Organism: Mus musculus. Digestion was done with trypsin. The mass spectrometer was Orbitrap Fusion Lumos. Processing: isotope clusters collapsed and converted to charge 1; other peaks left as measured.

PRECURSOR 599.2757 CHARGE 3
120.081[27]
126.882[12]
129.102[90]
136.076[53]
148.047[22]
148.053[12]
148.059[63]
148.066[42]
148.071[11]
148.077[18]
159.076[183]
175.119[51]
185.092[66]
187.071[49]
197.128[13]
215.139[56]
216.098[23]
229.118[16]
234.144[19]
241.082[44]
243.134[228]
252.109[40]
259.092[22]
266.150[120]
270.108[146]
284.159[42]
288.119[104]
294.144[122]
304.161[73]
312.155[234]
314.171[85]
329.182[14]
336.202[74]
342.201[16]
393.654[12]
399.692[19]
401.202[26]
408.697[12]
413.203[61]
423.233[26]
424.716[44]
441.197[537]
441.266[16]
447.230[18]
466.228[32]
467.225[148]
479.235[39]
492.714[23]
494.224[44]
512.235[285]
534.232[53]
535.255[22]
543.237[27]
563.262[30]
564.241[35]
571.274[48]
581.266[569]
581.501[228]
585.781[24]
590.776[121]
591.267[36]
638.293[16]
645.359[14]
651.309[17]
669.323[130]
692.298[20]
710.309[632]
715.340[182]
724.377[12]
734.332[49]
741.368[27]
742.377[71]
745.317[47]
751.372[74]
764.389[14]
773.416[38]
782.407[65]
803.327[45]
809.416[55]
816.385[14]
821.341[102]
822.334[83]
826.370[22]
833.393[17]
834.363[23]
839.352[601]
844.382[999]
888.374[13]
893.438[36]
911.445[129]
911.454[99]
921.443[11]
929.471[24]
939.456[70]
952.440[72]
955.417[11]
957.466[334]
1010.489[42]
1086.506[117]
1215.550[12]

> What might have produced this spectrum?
{"VVHSYEELEENYT[+27.9949]R": "90%"}

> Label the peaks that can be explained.
136.076  Y immonium
175.119  y1
215.139  int EL-CO
241.082  int EE-H2O
243.134  int EL
259.092  int EE
304.161  y2
336.202  b3
423.233  b4
467.225  y3
479.235  b8++
563.262  y4-H2O
564.241  y4-NH3
581.266  y4
692.298  y5-H2O
710.309  y5
715.340  b6
816.385  a7
821.341  y6-H2O
826.370  b7-H2O
839.352  y6
844.382  b7
929.471  a8
939.456  b8-H2O
952.440  y7
957.466  b8
1086.506  b9
1215.550  b10